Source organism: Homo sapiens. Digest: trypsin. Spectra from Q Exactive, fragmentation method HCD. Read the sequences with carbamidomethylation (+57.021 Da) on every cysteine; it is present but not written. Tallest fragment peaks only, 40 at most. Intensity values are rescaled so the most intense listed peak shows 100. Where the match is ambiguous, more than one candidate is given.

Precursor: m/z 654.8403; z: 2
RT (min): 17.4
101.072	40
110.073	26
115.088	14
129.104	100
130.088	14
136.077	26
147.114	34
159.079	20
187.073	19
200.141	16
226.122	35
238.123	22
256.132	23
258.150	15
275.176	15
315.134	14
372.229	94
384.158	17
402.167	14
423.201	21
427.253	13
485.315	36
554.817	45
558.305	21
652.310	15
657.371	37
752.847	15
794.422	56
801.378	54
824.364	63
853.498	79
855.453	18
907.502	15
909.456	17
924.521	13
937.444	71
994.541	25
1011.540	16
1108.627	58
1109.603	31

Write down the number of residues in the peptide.
12 residues.

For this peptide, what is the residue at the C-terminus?
Lysine, written K.

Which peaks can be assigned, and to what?
147.114 (y1 +K), 275.176 (y2 +Q), 372.229 (y3 +P), 485.315 (y4 +I), 657.371 (y6 +GD), 794.422 (y7 +H), 907.502 (y8 +L), 994.541 (y9 +S), 187.073 (b2 +DA), 315.134 (b3 +Q), 402.167 (b4 +S), 652.310 (b6 +LH), 824.364 (b8 +GD), 937.444 (b9 +I), 129.104 (y1-H2O), 130.088 (y1-NH3), 258.150 (y2-NH3), 384.158 (b4-H2O), 159.079 (a2), 909.456 (a9), 226.122 (internal-PQ), 423.201 (internal-LHGD), 101.072 (immonium Q), 110.073 (immonium H)

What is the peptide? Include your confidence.
1. DAQSLHGDIPQK [99%]